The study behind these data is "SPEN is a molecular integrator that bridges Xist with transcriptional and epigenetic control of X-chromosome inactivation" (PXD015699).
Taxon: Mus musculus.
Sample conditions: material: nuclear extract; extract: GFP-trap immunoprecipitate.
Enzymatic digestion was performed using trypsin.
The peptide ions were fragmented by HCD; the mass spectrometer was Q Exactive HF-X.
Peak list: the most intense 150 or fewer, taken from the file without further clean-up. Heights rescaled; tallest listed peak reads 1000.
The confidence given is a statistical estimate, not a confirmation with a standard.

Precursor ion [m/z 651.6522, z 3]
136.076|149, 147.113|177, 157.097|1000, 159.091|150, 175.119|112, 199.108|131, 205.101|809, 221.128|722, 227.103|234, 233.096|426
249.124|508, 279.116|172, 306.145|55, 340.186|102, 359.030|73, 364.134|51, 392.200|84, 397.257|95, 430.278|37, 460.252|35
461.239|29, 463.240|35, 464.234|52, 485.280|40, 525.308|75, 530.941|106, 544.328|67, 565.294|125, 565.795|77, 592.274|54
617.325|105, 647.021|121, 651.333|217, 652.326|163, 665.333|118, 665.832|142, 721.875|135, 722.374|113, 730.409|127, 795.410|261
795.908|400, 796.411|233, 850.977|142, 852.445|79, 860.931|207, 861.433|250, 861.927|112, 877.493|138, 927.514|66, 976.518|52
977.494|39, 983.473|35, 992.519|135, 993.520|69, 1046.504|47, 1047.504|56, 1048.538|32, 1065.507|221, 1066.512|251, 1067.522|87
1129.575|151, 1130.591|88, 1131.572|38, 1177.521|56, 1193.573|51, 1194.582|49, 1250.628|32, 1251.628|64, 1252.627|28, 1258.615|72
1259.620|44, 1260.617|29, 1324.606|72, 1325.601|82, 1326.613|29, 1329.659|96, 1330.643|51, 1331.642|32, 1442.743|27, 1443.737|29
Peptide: TMMFLAEHDYGLFHLK (0.99)
PTMs: none
Calculated mass: 1951.9325 Da
Precursor error: +1.2 ppm
Bonds covered: 11 of 15
Protein match: Protein virilizer homolog (Virma, A2AIV2)
Position in protein: 1349-1364
Species: Mus musculus
Observed mass: 1951.935 Da
Residues whose order the peaks leave open: T1-M2, Y10-L12, H14-L15
Fragment matches: 136.076 is Y immonium; 147.113 is y1; 205.101 is a2; 233.096 is b2; 364.134 is b3; 392.200 is internal-MFL; 397.257 is y3; 461.239 is internal-FLAE; 463.240 is internal-MFLA; 544.328 is y4; 565.294 is y9^2+; 565.795 is y9^2+ isotope; 665.333 is y11^2+; 665.832 is y11^2+ isotope; 721.875 is y12^2+; 722.374 is y12^2+ isotope; 795.410 is y13^2+; 795.908 is y13^2+ isotope; 796.411 is y13^2+ 2nd isotope; 860.931 is y14^2+; 861.433 is y14^2+ isotope; 861.927 is y14^2+ 2nd isotope; 877.493 is y7; 992.519 is y8; 993.520 is y8 isotope; 1129.575 is y9; 1258.615 is y10; 1259.620 is y10 isotope; 1260.617 is y10 2nd isotope; 1329.659 is y11; 1442.743 is y12; 1443.737 is y12 isotope